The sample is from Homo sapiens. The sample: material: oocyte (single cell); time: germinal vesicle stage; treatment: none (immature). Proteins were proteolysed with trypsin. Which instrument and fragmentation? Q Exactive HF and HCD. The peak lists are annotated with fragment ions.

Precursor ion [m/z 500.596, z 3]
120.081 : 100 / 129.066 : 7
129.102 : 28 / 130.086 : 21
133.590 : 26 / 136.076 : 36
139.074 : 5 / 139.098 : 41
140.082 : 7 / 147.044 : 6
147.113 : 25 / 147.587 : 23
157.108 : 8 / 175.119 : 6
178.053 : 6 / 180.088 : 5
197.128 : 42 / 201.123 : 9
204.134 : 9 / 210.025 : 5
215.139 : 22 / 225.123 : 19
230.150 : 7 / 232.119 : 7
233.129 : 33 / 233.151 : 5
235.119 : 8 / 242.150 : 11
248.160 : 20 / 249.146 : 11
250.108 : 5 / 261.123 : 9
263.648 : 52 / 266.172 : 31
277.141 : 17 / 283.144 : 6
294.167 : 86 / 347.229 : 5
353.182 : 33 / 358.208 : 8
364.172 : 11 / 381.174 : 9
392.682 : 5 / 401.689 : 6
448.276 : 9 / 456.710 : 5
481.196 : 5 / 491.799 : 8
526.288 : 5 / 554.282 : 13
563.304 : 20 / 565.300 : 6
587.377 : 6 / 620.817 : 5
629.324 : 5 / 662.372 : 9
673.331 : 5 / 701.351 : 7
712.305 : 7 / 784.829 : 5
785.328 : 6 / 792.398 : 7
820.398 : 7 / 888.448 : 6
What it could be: no peptide assigned
Precursor neutral mass: 1498.766 Da